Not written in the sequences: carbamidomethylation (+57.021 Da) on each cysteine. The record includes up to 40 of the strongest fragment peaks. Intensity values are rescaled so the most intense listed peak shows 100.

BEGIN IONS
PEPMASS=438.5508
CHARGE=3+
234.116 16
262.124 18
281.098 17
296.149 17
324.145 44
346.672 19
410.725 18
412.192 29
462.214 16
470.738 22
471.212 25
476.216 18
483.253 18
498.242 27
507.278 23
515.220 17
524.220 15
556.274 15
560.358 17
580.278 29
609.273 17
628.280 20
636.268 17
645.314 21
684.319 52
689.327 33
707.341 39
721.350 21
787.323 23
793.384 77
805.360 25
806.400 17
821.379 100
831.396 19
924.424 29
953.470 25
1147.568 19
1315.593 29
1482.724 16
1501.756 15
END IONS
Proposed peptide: FNVFHWHLVD
Certainty: 0.98
Elemental formula: C65H84N16O14
Calculated monoisotopic mass: 1312.6353 Da
Protein: Beta-hexosaminidase subunit alpha (Hexa, P29416)
Taxon: Mus musculus
Peak assignments:
y7: 953.470
b5: 645.314
b5-NH3: 628.280
b6: 831.396
b2: 262.124
y4: 483.253
b7-NH3²⁺: 476.216
y6: 806.400

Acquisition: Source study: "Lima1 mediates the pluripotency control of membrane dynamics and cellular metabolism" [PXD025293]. The sample was prepared from Mus musculus. Conditions of this sample: treatment: proximity-dependent biotinylation of Lima1 interactors; extract: anti-biotin antibody enrichment of biotinylated peptides. Cleavage enzyme: trypsin. Spectrometer: timsTOF Pro. Note that fragments of known charge are reported as if singly charged.